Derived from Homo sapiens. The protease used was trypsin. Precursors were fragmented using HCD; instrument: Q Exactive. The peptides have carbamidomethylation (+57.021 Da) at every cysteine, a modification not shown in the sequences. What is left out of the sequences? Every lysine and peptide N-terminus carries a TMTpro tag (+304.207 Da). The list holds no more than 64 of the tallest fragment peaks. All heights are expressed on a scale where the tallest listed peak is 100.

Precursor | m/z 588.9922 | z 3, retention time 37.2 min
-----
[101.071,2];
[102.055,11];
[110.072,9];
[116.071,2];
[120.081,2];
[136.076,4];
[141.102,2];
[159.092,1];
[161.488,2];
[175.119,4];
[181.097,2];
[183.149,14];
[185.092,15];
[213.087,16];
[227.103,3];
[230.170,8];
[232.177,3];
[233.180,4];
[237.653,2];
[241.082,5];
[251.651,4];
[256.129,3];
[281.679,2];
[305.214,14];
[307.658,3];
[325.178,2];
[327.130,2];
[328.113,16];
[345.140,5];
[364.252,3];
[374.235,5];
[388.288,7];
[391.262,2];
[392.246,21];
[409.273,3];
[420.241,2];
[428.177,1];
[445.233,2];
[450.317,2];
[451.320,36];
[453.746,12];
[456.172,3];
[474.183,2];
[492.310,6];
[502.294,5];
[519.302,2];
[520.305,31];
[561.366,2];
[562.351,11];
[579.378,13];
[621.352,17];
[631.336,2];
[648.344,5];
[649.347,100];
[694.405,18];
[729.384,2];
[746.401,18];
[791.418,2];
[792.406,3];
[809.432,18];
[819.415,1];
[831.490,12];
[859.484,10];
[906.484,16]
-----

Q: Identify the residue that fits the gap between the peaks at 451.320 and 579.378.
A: The match is glutamine (Q): gap 128.058, residue mass 128.059.

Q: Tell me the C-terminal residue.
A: Lysine, i.e. K.

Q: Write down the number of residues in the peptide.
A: A total of 10 residues.

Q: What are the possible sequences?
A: SQEPIPDDQK
Confidence: 99%

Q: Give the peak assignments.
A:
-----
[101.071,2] Q immonium;
[102.055,11] E immonium;
[110.072,9] ?;
[116.071,2] ?;
[120.081,2] ?;
[136.076,4] ?;
[141.102,2] ?;
[159.092,1] ?;
[161.488,2] ?;
[175.119,4] ?;
[181.097,2] ?;
[183.149,14] ?;
[185.092,15] internal PD-CO;
[213.087,16] internal PD;
[227.103,3] internal EP;
[230.170,8] ?;
[232.177,3] ?;
[233.180,4] ?;
[237.653,2] ?;
[241.082,5] ?;
[251.651,4] ?;
[256.129,3] ?;
[281.679,2] y_2-NH3²⁺;
[305.214,14] whole tag;
[307.658,3] ?;
[325.178,2] ?;
[327.130,2] ?;
[328.113,16] internal PDD;
[345.140,5] ?;
[364.252,3] a_1;
[374.235,5] ?;
[388.288,7] ?;
[391.262,2] ?;
[392.246,21] b_1;
[409.273,3] ?;
[420.241,2] ?;
[428.177,1] ?;
[445.233,2] y_5-NH3²⁺;
[450.317,2] ?;
[451.320,36] y_1;
[453.746,12] y_5²⁺;
[456.172,3] internal PDDQ;
[474.183,2] ?;
[492.310,6] a_2;
[502.294,5] b_2-H2O;
[519.302,2] ?;
[520.305,31] b_2;
[561.366,2] y_2-H2O;
[562.351,11] y_2-NH3;
[579.378,13] y_2;
[621.352,17] a_3;
[631.336,2] b_3-H2O;
[648.344,5] ?;
[649.347,100] b_3;
[694.405,18] y_3;
[729.384,2] ?;
[746.401,18] b_4;
[791.418,2] y_4-H2O;
[792.406,3] y_4-NH3;
[809.432,18] y_4;
[819.415,1] ?;
[831.490,12] a_5;
[859.484,10] b_5;
[906.484,16] y_5
-----

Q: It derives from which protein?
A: Protein LYRIC (MTDH, Q86UE4), residues 415 to 424.

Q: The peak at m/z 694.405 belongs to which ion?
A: The ion observed at m/z 694.405 is y_3. It represents the last 3 residues (DQK), charge 1+.

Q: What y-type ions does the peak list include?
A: y1, y2, y3, y4 and y5.

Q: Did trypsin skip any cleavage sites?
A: No site was missed.